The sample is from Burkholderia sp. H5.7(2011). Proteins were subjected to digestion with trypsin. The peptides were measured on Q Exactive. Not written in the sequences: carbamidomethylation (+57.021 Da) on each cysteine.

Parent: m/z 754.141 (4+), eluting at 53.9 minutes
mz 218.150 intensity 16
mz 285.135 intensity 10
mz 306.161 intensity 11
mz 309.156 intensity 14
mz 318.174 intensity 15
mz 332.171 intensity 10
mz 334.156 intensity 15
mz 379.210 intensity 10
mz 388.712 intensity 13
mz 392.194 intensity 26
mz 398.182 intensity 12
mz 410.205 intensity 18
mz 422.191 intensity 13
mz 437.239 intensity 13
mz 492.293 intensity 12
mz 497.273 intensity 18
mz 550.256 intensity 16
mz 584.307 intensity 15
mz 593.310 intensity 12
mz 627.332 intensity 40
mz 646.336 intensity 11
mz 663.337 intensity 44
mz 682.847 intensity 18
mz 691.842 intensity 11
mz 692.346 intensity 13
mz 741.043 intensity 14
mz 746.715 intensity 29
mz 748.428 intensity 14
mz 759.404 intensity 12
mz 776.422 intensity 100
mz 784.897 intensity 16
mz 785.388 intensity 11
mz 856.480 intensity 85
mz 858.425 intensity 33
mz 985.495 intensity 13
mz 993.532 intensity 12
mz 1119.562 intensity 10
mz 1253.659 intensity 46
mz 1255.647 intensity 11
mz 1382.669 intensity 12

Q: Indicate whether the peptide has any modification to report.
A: No, none.

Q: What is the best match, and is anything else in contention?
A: FHHQLLPPNTIFWEPYHPIEGELAK (confident)

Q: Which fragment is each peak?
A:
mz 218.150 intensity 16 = y2
mz 285.135 intensity 10 = b2
mz 306.161 intensity 11 = int. FW-28
mz 309.156 intensity 14 = int. PPN
mz 318.174 intensity 15 = ?
mz 332.171 intensity 10 = b5(2+)
mz 334.156 intensity 15 = int. FW
mz 379.210 intensity 10 = int. HQL
mz 388.712 intensity 13 = b6(2+)
mz 392.194 intensity 26 = ?
mz 398.182 intensity 12 = int. PYH
mz 410.205 intensity 18 = int. PPNT
mz 422.191 intensity 13 = b3
mz 437.239 intensity 13 = b7(2+)
mz 492.293 intensity 12 = int. HQLL
mz 497.273 intensity 18 = y9(2+)
mz 550.256 intensity 16 = b4
mz 584.307 intensity 15 = b10-18(2+)
mz 593.310 intensity 12 = b10(2+)
mz 627.332 intensity 40 = y11(2+)
mz 646.336 intensity 11 = y6
mz 663.337 intensity 44 = b5
mz 682.847 intensity 18 = y12-18(2+)
mz 691.842 intensity 11 = y12(2+)
mz 692.346 intensity 13 = y12(2+) M+1
mz 741.043 intensity 14 = ?
mz 746.715 intensity 29 = y19(3+)
mz 748.428 intensity 14 = a6
mz 759.404 intensity 12 = b6-17
mz 776.422 intensity 100 = b6
mz 784.897 intensity 16 = y13(2+)
mz 785.388 intensity 11 = ?
mz 856.480 intensity 85 = y8
mz 858.425 intensity 33 = y14(2+)
mz 985.495 intensity 13 = ?
mz 993.532 intensity 12 = y9
mz 1119.562 intensity 10 = y19(2+)
mz 1253.659 intensity 46 = y11
mz 1255.647 intensity 11 = ?
mz 1382.669 intensity 12 = y12

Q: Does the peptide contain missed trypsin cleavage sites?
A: No.

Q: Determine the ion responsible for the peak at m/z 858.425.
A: The signal at m/z 858.425 corresponds to y14(2+), namely the last 14 residues (FWEPYHPIEGELAK), charge 2+.

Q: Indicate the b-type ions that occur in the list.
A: b2, b3, b4, b5, b6, b7 and b10.

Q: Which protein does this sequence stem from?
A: Glutathione hydrolase proenzyme (VL15_10755, A0A0J5X9R6, Burkholderia cepacia), residues 505 to 529; number of other genes with the same peptide: 3.